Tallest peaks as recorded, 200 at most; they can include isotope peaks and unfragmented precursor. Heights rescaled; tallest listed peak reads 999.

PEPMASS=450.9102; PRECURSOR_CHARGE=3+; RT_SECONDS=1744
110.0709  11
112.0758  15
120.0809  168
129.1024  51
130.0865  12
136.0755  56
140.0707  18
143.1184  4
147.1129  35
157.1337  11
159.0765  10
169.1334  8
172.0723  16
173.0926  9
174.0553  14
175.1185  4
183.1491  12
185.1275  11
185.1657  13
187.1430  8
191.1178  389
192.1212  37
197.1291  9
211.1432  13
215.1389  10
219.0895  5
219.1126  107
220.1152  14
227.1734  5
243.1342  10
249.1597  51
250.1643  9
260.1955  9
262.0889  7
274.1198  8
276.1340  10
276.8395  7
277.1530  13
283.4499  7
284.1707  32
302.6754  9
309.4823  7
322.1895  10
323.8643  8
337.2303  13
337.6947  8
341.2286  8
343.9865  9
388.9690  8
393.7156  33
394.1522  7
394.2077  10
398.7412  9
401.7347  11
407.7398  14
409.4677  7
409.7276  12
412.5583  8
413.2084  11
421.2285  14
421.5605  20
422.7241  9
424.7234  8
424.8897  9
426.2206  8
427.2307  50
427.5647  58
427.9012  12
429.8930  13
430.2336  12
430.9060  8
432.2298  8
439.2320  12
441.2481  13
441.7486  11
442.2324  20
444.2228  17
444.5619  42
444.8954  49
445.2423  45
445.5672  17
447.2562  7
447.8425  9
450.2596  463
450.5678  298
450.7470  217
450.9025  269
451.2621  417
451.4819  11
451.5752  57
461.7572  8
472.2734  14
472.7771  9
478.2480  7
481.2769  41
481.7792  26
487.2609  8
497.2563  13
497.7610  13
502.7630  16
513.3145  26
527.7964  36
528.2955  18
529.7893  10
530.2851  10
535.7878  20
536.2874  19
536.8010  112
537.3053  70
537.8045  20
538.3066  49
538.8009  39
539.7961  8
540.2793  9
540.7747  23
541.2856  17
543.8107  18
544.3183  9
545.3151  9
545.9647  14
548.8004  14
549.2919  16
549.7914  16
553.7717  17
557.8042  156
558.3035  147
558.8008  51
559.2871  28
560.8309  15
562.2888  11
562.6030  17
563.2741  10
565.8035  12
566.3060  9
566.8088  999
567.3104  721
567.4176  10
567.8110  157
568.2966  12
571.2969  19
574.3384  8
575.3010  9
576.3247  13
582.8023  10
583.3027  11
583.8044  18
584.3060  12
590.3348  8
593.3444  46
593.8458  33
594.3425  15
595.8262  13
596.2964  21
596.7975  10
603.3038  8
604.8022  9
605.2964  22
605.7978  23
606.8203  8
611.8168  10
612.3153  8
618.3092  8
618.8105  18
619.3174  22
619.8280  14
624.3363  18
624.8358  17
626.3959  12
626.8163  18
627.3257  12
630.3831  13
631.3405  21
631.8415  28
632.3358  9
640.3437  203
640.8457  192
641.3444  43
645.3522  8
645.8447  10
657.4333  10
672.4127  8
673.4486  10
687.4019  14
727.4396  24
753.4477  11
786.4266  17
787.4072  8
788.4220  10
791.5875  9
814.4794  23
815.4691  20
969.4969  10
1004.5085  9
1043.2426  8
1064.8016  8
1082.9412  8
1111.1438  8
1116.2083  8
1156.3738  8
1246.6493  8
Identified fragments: y1 +K at 147.1129; y2 +H at 284.1707; y4 +TK at 513.3145; y5 +L at 626.3959; y6 +T at 727.4396; y7 +S at 814.4794; y7^2+ at 407.7398; y8^2+ +F at 481.2769; y10^2+ +GN at 566.8088; y11^2+ +F at 640.3437; y11^3+ at 427.2307; b2 +AF at 219.1126; b3 +G at 276.1340; y1-18 at 129.1024; y1-17 at 130.0865; y7-18^2+ at 398.7412; y8-18^2+ at 472.2734; y9-17^2+ at 529.7893; y10-18^2+ at 557.8042; y11-18^2+ at 631.3405; a2 at 191.1178; int(GN) at 172.0723; int(TL-28) at 187.1430; int(TL-18) at 197.1291; int(TL) at 215.1389; imm H at 110.0709; imm F at 120.0809; a2 13C at 192.1212; b2 13C at 220.1152; y11^3+ 13C at 427.5647; y11^3+ 13C2 at 427.9012; y8-18^2+ 13C at 472.7771; y8^2+ 13C at 481.7792; y10-18^2+ 13C at 558.3035; y10-18^2+ 13C2 at 558.8008; y10^2+ 13C at 567.3104; y10^2+ 13C2 at 567.8110; y11-18^2+ 13C at 631.8415; y11^2+ 13C at 640.8457; y11^2+ 13C2 at 641.3444
Proposed peptide: AFGNFSTLTKHK [secure]
Elemental formula: C62H95N17O17
Calculated mass: 1349.7092 Da
Error: -0.3 ppm
Intensity explained: 49%
Residues the ladder does not order: T9-K10

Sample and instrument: The sample: run type: standard. Ions fragmented via HCD. Origin: chemical peptide synthesis.